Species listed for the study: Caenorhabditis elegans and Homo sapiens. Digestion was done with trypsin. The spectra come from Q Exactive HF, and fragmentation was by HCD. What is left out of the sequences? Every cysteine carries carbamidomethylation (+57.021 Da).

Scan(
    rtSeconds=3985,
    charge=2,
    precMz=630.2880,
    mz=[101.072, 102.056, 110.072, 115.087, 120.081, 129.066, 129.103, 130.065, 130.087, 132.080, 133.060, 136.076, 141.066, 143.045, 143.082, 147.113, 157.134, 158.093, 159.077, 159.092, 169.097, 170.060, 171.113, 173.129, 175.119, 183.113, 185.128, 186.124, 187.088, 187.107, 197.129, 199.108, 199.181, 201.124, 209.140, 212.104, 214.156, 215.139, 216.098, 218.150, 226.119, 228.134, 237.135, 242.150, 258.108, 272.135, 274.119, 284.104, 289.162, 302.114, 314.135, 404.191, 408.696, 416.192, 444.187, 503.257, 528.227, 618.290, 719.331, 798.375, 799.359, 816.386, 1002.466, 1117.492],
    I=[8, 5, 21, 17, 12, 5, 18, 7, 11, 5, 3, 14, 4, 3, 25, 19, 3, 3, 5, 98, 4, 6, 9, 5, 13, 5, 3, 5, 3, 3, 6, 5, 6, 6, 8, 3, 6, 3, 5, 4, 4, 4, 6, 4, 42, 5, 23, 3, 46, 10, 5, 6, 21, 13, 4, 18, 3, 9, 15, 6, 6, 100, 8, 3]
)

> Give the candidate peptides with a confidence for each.
#1 AADWPTDVDNR: 99%

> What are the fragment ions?
115.087 a2; 143.082 b2; 158.093 y1-NH3; 159.092 Imm-W; 171.113 internal-PT-CO; 175.119 y1; 199.108 internal-PT; 258.108 b3; 272.135 y2-NH3; 274.119 internal-DW-CO; 289.162 y2; 302.114 internal-DW; 314.135 internal-PTD; 404.191 y3; 408.696 y7 2+; 416.192 a4; 444.187 b4; 503.257 y4; 528.227 internal-PTDVD; 618.290 y5; 719.331 y6; 798.375 y7-H2O; 799.359 y7-NH3; 816.386 y7; 1002.466 y8; 1117.492 y9

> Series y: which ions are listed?
y1, y2, y3, y4, y5, y6, y7, y8 and y9.

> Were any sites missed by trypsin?
Count: 0.

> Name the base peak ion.
mz=816.386; ion=y7; description=the last 7 residues (PTDVDNR), charge 1+

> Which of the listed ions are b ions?
b2, b3 and b4.